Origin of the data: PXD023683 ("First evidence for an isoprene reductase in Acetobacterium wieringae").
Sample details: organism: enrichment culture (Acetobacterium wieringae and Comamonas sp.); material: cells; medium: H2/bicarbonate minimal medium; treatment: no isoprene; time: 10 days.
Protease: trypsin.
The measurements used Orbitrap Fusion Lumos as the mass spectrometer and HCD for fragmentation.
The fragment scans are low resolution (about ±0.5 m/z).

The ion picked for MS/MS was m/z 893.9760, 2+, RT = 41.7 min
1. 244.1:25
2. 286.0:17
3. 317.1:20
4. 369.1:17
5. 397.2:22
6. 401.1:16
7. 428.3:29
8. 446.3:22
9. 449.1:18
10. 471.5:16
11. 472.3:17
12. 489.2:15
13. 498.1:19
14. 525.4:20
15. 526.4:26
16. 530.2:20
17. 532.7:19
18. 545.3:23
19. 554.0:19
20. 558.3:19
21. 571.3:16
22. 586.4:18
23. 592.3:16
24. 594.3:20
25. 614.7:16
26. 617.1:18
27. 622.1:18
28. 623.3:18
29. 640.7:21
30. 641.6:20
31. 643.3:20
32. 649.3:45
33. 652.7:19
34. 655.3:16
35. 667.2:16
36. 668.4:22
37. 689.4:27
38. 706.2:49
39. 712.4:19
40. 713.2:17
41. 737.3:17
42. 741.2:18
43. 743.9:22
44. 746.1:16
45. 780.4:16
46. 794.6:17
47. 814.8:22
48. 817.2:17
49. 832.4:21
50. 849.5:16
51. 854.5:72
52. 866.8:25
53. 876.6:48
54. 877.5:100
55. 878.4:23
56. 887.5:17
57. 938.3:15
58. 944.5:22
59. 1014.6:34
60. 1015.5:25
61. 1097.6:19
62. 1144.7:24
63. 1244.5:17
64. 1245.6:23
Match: DGLDEISLGAGTLVGELK 0.90
Modified residues: none
Share of listed intensity explained: 16%
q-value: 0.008
Residues the ladder does not order: D1-L3, S7-L8, A10-L13, G15-K18
Peaks accounted for:
1. 244.1:25 = ?
2. 286.0:17 = b3
3. 317.1:20 = ?
4. 369.1:17 = ?
5. 397.2:22 = ?
6. 401.1:16 = b4
7. 428.3:29 = y4-H2O
8. 446.3:22 = y4
9. 449.1:18 = ?
10. 471.5:16 = ?
11. 472.3:17 = ?
12. 489.2:15 = ?
13. 498.1:19 = ?
14. 525.4:20 = ?
15. 526.4:26 = ?
16. 530.2:20 = b5
17. 532.7:19 = ?
18. 545.3:23 = y5
19. 554.0:19 = ?
20. 558.3:19 = ?
21. 571.3:16 = ?
22. 586.4:18 = ?
23. 592.3:16 = ?
24. 594.3:20 = ?
25. 614.7:16 = ?
26. 617.1:18 = ?
27. 622.1:18 = ?
28. 623.3:18 = ?
29. 640.7:21 = ?
30. 641.6:20 = ?
31. 643.3:20 = b6
32. 649.3:45 = ?
33. 652.7:19 = ?
34. 655.3:16 = ?
35. 667.2:16 = ?
36. 668.4:22 = ?
37. 689.4:27 = ?
38. 706.2:49 = ?
39. 712.4:19 = b7-H2O
40. 713.2:17 = ?
41. 737.3:17 = ?
42. 741.2:18 = ?
43. 743.9:22 = ?
44. 746.1:16 = ?
45. 780.4:16 = ?
46. 794.6:17 = ?
47. 814.8:22 = ?
48. 817.2:17 = ?
49. 832.4:21 = ?
50. 849.5:16 = ?
51. 854.5:72 = ?
52. 866.8:25 = ?
53. 876.6:48 = ?
54. 877.5:100 = ?
55. 878.4:23 = ?
56. 887.5:17 = y9
57. 938.3:15 = ?
58. 944.5:22 = y10
59. 1014.6:34 = ?
60. 1015.5:25 = ?
61. 1097.6:19 = ?
62. 1144.7:24 = y12
63. 1244.5:17 = ?
64. 1245.6:23 = ?